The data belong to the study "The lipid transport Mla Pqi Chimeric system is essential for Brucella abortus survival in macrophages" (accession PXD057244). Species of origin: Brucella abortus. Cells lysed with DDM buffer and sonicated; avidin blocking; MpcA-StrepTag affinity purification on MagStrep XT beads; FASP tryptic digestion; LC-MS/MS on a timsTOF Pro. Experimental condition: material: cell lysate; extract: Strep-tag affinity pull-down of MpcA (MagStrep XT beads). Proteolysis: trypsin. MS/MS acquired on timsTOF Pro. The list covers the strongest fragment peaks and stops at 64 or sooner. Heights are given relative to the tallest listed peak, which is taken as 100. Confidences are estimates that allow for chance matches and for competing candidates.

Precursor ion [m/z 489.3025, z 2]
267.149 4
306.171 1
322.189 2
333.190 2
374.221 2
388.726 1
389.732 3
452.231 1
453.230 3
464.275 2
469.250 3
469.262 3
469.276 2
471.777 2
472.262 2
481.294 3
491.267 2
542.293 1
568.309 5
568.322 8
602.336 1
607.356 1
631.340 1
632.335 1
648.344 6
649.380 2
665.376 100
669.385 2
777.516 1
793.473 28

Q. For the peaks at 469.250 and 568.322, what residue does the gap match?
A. Peak-to-peak difference 99.072; matches valine (V), residue mass 99.068.

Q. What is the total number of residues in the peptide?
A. 8 residues long.

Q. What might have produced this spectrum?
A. ALKPVFFR 99%

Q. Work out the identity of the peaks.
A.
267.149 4 ?
306.171 1 ?
322.189 2 y2
333.190 2 y5++
374.221 2 ?
388.726 1 y6-NH3++
389.732 3 ?
452.231 1 y3-NH3
453.230 3 ?
464.275 2 ?
469.250 3 y3
469.262 3 ?
469.276 2 ?
471.777 2 ?
472.262 2 ?
481.294 3 ?
491.267 2 int(PVFF)
542.293 1 ?
568.309 5 ?
568.322 8 y4
602.336 1 ?
607.356 1 ?
631.340 1 ?
632.335 1 ?
648.344 6 y5-NH3
649.380 2 ?
665.376 100 y5
669.385 2 ?
777.516 1 ?
793.473 28 y6

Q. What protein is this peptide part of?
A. Pyridoxamine 5'-phosphate oxidase family protein (BruAb1_1369, Q57CD4), residues 125 to 132.

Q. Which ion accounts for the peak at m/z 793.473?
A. m/z 793.473 is labelled y6, which refers to the last 6 residues (KPVFFR), charge 1+.